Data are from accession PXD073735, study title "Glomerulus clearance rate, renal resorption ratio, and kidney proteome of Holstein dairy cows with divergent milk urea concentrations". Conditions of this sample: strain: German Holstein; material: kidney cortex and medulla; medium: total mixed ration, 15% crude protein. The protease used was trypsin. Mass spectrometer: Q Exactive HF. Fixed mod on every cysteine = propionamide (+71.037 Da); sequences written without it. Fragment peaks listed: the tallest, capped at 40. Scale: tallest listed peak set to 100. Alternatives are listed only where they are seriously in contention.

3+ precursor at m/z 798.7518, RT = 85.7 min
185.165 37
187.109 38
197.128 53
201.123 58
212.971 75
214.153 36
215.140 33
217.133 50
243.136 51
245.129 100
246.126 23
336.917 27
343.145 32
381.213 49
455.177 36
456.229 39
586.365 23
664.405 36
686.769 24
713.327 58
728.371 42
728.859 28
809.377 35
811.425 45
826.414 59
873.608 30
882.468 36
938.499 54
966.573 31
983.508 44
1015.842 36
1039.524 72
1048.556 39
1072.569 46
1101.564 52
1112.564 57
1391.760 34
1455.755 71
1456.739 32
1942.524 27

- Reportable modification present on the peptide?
  Yes, this peptide carries oxidation on M15.

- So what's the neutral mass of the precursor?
  Multiplying (m/z − 1.00728) by 3 gives a neutral mass of 2393.234 Da.

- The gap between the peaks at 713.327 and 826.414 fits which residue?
  A difference of 113.087 is observed; it matches leucine or isoleucine (L/I), residue mass 113.084.

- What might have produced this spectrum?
  1) LEQPMNLIPFVETAM[Oxidation]GLLSFK | secure, 99%

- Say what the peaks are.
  {"a2": 215.14, "b2": 243.14, "internal PMN": 343.15, "y3": 381.21, "internal PMNL": 456.23, "y6": 664.41, "b6": 713.33, "y13++": 728.37, "b7-NH3": 809.38, "y7": 811.43, "b7": 826.41, "y8": 882.47, "y9": 983.51, "y10": 1112.56, "y13-CH4SO": 1391.76, "y13": 1455.76}

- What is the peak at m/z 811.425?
  The ion y7 accounts for m/z 811.425: the last 7 residues (MGLLSFK), charge 1+.

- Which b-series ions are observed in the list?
  b2, b6 and b7.

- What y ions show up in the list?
  y3, y6, y7, y8, y9, y10 and y13.